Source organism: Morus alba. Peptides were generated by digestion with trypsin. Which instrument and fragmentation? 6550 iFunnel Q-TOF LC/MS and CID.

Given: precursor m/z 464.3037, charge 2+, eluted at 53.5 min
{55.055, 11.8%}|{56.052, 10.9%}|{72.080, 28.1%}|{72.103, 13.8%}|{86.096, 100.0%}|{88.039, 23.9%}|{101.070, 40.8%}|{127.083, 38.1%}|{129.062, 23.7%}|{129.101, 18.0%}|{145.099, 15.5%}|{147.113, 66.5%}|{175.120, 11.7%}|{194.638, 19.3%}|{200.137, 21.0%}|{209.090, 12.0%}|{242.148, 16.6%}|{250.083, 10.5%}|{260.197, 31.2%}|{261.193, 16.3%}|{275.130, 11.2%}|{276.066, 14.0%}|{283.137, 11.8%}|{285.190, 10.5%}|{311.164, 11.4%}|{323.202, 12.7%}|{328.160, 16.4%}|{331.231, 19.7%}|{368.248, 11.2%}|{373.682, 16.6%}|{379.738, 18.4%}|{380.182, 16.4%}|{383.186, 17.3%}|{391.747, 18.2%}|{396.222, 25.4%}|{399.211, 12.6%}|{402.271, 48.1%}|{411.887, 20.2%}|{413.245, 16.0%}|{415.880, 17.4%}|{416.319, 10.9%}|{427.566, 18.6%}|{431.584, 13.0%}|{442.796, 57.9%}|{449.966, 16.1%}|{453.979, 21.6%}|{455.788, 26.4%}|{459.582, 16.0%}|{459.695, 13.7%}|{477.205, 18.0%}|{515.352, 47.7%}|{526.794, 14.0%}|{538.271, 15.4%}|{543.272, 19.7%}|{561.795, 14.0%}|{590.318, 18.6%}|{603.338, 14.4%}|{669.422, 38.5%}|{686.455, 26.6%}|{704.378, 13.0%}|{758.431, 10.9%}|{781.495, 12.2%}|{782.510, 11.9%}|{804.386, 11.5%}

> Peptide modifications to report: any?
Yes, it has carbamylation on K4.

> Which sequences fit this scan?
GALK[Carbamyl]IAALK [high, 90%]

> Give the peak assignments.
86.096 → imm. L/I
147.113 → y1
402.271 → y4
515.352 → y5
101.070 → a2
669.422 → y6-NH3
260.197 → y2
686.455 → y6
455.788 → prec-NH3++
396.222 → b4-NH3
331.231 → y3
129.101 → y1-H2O
242.148 → b3
413.245 → b4
781.495 → b8
782.510 → y7-NH3